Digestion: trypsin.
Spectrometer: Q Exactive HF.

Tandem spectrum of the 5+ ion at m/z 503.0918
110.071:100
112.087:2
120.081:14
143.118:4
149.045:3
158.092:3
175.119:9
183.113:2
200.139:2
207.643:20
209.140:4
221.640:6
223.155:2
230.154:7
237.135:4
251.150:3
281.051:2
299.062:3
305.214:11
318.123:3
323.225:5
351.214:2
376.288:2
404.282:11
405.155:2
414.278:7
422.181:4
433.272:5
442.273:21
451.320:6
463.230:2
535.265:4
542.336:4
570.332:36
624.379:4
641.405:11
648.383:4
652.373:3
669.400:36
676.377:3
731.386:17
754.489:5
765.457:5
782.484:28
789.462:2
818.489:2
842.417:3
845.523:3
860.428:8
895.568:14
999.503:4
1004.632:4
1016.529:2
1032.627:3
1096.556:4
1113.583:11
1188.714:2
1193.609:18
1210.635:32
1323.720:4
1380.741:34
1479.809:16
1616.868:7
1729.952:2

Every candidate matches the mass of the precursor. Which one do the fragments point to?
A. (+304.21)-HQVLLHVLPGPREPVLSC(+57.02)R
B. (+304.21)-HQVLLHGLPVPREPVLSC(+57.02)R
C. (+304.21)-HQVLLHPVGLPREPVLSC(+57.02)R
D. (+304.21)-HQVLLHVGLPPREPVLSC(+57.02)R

Which one? D, (+304.21)-HQVLLHVGLPPREPVLSC(+57.02)R. Matches among the b and y ions: 18 for A, 17 for B, 17 for C and 21 for D.

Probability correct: 99%
Fragment ions: 110.071 [imm. H], 112.087 [imm. R-NH3], 158.092 [y1-NH3], 175.119 [y1], 209.140 [HV-CO internal], 221.640 [b1^2+], 223.155 [LH-CO internal], 237.135 [HV internal], 251.150 [LH internal], 305.214 [intact tag], 318.123 [y2-NH3], 351.214 [PPR internal], 405.155 [y3-NH3], 414.278 [a1], 422.181 [y3], 442.273 [b1], 535.265 [y4], 542.336 [a2], 570.332 [b2], 641.405 [a3], 652.373 [b3-NH3], 669.400 [b3], 676.377 [PPREPV internal], 731.386 [y6], 754.489 [a4], 765.457 [b4-NH3], 782.484 [b4], 842.417 [y7-H2O], 860.428 [y7], 895.568 [b5], 999.503 [y8-NH3], 1004.632 [a6], 1016.529 [y8], 1032.627 [b6], 1096.556 [y9-NH3], 1113.583 [y9], 1188.714 [b8], 1193.609 [y10-NH3], 1210.635 [y10], 1323.720 [y11], 1380.741 [y12], 1479.809 [y13], 1616.868 [y14], 1729.952 [y15]